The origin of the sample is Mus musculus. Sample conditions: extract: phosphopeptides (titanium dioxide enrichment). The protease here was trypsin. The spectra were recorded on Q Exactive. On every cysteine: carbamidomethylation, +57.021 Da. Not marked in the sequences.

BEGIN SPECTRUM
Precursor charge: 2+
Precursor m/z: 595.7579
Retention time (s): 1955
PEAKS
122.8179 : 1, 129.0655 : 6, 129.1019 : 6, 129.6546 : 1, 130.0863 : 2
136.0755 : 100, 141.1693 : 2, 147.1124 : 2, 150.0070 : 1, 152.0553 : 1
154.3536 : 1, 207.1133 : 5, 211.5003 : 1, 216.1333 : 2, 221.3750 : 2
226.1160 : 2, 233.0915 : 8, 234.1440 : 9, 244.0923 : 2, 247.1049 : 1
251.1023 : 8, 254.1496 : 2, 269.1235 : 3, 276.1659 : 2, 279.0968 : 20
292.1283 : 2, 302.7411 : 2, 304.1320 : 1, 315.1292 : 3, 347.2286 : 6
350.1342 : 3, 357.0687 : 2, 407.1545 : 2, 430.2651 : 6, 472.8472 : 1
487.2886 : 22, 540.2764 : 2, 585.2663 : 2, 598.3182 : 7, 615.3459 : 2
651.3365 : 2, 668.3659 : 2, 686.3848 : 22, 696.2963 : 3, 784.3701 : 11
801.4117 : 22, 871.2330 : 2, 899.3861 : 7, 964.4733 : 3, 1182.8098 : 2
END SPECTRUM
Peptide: GAYDAQGT[+79.9663]LSK
Match confidence: confident
PTMs: phosphorylation on T8
Bonds covered: 7 of 10
Precursor neutral mass: 1189.501 Da
Order taken from the database: G1-A2, A5-Q6, G7-T8
Peak identities:
y1	147.1124
y2	234.1440
y3	347.2286
y5	585.2663
y8	899.3861
b2	129.0655
b3	292.1283
b4	407.1545
y1-H2O	129.1019
y1-NH3	130.0863
y2-H2O	216.1333
y4-H3PO4	430.2651
y5-H3PO4	487.2886
y6-H3PO4	615.3459
y6-NH3	696.2963
y7-H3PO4	686.3848
y8-H3PO4	801.4117
y9-H3PO4	964.4733
internal-YD-CO	251.1023
internal-YD	279.0968
internal-DAQ	315.1292
internal-AYD	350.1342
imm. Y	136.0755